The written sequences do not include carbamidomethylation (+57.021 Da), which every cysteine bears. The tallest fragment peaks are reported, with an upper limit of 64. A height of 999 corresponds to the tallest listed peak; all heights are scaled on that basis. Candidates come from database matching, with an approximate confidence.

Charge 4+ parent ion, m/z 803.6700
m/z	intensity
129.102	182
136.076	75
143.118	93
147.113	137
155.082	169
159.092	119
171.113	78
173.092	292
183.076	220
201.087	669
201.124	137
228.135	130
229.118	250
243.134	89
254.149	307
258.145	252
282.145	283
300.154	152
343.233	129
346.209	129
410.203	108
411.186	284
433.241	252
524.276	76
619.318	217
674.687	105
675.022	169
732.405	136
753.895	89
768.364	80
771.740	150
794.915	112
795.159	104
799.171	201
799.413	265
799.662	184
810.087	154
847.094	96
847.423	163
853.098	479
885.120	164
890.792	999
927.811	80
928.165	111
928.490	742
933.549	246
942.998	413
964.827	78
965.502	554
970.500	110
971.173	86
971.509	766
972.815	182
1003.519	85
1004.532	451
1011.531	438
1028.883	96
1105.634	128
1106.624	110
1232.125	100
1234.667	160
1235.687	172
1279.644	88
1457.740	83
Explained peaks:
147.113	y1 +K
346.209	y3 +AQ
433.241	y4 +S
619.318	y5 +W
732.405	y6 +L
1457.740	y13
942.998	y17++
1011.531	y18++ +H
674.687	y18+++
771.740	y20+++ +YK
810.087	y21+++ +D
853.098	y22+++ +E
890.792	y23+++ +L
928.490	y24+++ +L
971.173	y25+++ +Q
201.087	b2 +EA
300.154	b3 +V
799.413	b14++
129.102	y1-H2O
258.145	y2-NH3
183.076	b2-H2O
282.145	b3-H2O
410.203	b4-H2O
411.186	b4-NH3
524.276	b5-NH3
173.092	a2
143.118	int. AV-CO
155.082	int. PG
171.113	int. AV
201.124	int. VT
228.135	int. VQ
243.134	int. LE
254.149	int. PGV
136.076	imm(Y)
159.092	imm(W)
675.022	y18+++ M+1
971.509	y25+++ M+1
Suggested sequence: EAVQLLEDYKHGTLRPGVTNEQLWSAQK isolated at M+1
ID confidence: high
Next best: -
Elemental formula: C142H224N40O45; Theoretical neutral mass: 3209.6469 Da; Source protein: Sideroflexin-5 (SFXN5, Q8TD22); Location: 62-89; Species: Homo sapiens; Measured neutral mass: 3210.651 Da (M+1 peak)

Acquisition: The sample was obtained from Homo sapiens. For digestion, trypsin was used. Fragmentation technique: HCD.